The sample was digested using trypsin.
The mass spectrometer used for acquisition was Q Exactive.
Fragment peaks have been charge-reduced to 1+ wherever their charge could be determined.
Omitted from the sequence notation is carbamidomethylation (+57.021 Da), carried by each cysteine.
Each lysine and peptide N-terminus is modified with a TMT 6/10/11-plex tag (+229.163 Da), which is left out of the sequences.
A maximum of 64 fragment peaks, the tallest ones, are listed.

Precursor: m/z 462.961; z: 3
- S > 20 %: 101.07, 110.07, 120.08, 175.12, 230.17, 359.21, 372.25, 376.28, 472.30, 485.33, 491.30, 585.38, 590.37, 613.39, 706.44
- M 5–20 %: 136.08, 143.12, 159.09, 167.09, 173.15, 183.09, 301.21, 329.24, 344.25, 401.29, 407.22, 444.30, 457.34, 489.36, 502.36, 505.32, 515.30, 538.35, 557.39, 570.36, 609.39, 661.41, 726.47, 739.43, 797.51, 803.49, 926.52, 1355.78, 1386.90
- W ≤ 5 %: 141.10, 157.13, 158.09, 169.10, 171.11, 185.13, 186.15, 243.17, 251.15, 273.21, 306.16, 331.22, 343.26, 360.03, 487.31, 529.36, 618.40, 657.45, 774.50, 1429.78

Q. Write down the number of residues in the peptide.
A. Peptide length = 9 residues.

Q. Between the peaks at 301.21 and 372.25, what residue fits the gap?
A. gap=71.04; residue=alanine (A); residue mass=71.04

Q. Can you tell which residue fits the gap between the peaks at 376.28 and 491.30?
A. A gap of 115.02 fits aspartate (D), residue mass 115.03.

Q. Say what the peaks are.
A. 376.28 (y1+), 491.30 (y2+), 590.37 (y3+), 661.41 (y4+), 774.50 (y5+), 301.21 (b1+), 372.25 (b2+), 485.33 (b3+), 613.39 (b4+), 726.47 (b5+), 797.51 (b6+), 273.21 (a1+), 344.25 (a2+), 457.34 (a3+), 143.12 (internal AV-CO), 157.13 (internal AL-CO), 171.11 (internal AV), 185.13 (internal AL), 101.07 (immonium Q), 230.17 (whole tag)

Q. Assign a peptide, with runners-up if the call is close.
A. AALQLAVDK, 99%